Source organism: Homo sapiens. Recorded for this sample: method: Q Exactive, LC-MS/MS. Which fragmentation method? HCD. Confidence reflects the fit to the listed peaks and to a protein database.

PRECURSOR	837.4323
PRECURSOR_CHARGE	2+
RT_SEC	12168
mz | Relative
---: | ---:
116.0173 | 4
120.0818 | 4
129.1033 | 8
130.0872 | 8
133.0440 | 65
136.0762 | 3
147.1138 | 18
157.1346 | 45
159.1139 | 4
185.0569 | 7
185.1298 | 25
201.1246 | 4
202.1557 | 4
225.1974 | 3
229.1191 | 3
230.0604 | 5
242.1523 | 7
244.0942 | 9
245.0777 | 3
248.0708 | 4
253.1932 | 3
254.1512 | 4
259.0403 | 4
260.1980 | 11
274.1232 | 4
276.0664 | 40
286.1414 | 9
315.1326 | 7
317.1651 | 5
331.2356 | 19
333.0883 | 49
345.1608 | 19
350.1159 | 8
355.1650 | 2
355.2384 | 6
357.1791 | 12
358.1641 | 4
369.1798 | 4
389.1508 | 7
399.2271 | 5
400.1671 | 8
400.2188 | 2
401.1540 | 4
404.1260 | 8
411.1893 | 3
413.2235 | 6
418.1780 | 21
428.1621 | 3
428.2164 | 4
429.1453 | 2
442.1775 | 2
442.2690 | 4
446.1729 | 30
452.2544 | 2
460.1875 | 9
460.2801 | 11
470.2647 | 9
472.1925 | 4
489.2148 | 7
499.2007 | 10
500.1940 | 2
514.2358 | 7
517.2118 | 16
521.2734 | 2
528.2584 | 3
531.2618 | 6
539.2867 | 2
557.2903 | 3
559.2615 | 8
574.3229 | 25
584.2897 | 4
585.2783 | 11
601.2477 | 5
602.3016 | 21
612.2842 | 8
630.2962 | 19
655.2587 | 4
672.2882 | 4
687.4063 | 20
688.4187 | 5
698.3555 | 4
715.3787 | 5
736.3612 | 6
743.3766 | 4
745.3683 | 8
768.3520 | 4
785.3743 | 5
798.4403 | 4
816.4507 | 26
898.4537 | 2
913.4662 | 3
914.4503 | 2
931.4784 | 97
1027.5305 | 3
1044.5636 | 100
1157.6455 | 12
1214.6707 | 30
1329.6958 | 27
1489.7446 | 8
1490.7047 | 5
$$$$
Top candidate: ALC[Carbamidomethyl]DGLIDELNQ[Deamidated]ALK (confident)
Mods: carbamidomethylation on C3 and deamidation on Q12; Explained intensity: 79%; Backbone bonds with an ion: 13 of 14; Protein: Enoyl-CoA hydratase, mitochondrial (ECHS1, P30084); Location: 60-74; Taxon: Homo sapiens; Precursor neutral mass: 1672.850 Da
Peak assignments: 1044.5636 -> y9, 931.4784 -> y8, 133.0440 -> imm(C(cam)), 333.0883 -> int C[Carbamidomethyl]DG, 157.1346 -> a2, 276.0664 -> int C[Carbamidomethyl]D, 1214.6707 -> y11, 446.1729 -> int LC[Carbamidomethyl]DG, 1329.6958 -> y12, 816.4507 -> y7, 185.1298 -> b2, 574.3229 -> y5, 602.3016 -> a6, 687.4063 -> y6, 345.1608 -> b3, 331.2356 -> y3, 630.2962 -> b6, 147.1138 -> y1, 517.2118 -> b5, 1157.6455 -> y10, 357.1791 -> int ELN, 260.1980 -> y2, 460.2801 -> y4, 499.2007 -> b5-H2O, 460.1875 -> b4, 286.1414 -> int DGL, 244.0942 -> int NQ[Deamidated], 612.2842 -> b6-H2O, 130.0872 -> y1-NH3, 129.1033 -> y1-H2O, 745.3683 -> y13 2+, 389.1508 -> int LC[Carbamidomethyl]D, 489.2148 -> a5, 315.1326 -> int NQ[Deamidated]A, 736.3612 -> y13-H2O 2+, 399.2271 -> int DGLI, 317.1651 -> a3, 442.2690 -> y4-H2O, 274.1232 -> int LC[Carbamidomethyl], 248.0708 -> int C[Carbamidomethyl]D-CO, 743.3766 -> b7, 358.1641 -> int IDE, 428.2164 -> int LNQ[Deamidated]A, 201.1246 -> int ID-CO, 798.4403 -> y7-H2O, 1027.5305 -> y9-NH3, 245.0777 -> int DE, 557.2903 -> y5-NH3, 913.4662 -> y8-H2O, 229.1191 -> int ID, 400.2188 -> y7-NH3 2+, 914.4503 -> y8-NH3, 442.1775 -> b4-H2O